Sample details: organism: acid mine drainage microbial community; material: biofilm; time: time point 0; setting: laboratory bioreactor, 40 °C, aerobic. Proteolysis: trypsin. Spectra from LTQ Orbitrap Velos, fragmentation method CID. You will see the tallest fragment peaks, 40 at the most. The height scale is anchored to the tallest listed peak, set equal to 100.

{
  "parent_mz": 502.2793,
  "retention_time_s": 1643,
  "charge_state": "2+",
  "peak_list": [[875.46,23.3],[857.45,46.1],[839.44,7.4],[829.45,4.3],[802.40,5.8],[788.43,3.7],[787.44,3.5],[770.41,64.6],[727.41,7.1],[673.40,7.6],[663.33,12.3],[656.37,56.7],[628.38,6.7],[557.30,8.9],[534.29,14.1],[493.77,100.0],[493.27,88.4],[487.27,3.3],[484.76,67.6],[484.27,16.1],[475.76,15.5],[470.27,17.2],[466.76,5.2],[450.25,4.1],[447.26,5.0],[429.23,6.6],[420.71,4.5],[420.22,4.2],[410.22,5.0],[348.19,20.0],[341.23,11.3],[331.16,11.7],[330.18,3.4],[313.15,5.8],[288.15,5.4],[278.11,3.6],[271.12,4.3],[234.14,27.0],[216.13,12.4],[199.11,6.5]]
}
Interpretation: ALRESVNSK
Match probability: 99%
Mods: none
Calculated mass: 1002.5458 Da
Error: -1.8 ppm
Observed mass: 1002.544 Da
Stretches of unproven order: none
Fragment matches:
mz,ion
234.14,y2
348.19,y3
447.26,y4
534.29,y5
663.33,y6
410.22,y7²⁺
466.76,y8²⁺
341.23,b3
470.27,b4
557.30,b5
656.37,b6
770.41,b7
857.45,b8
429.23,b8²⁺
216.13,y2-H2O
330.18,y3-H2O
331.16,y3-NH3
802.40,y7-NH3
839.44,b8-H2O
420.22,b8-H2O²⁺
420.71,b8-NH3²⁺
628.38,a6
829.45,a8
493.27,prec-H2O²⁺
493.77,prec-NH3²⁺